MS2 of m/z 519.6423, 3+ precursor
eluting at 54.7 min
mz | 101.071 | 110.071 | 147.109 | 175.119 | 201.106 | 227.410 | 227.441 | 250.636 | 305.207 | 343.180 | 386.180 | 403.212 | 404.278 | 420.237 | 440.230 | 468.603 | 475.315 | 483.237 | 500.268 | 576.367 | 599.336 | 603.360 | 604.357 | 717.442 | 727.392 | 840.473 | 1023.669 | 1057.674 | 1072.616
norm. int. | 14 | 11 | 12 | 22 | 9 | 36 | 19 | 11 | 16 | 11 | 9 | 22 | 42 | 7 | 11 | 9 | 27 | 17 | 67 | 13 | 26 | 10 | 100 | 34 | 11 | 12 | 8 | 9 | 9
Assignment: [iTRAQ8plex]-VAEILQVPPMR (near certain, 99%)
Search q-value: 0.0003
Precursor neutral mass: 1555.905 Da
Marked peaks: {"101.071": "immonium Q", "175.119": "y1", "250.636": "y4++", "386.180": "y3-NH3", "403.212": "y3", "404.278": "b1", "475.315": "b2", "483.237": "y4-NH3", "500.268": "y4", "576.367": "a3", "599.336": "y5", "604.357": "b3", "717.442": "b4", "727.392": "y6", "840.473": "y7", "1057.674": "b7"}

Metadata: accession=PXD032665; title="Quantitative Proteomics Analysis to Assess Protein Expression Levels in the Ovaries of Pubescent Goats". The biological material was derived from Capra hircus. Conditions of this sample: strain: Anhui white goat; material: ovary; itraq mix: prepubertal and pubertal ovaries. The protease here was trypsin. The peptides were measured on Q Exactive HF.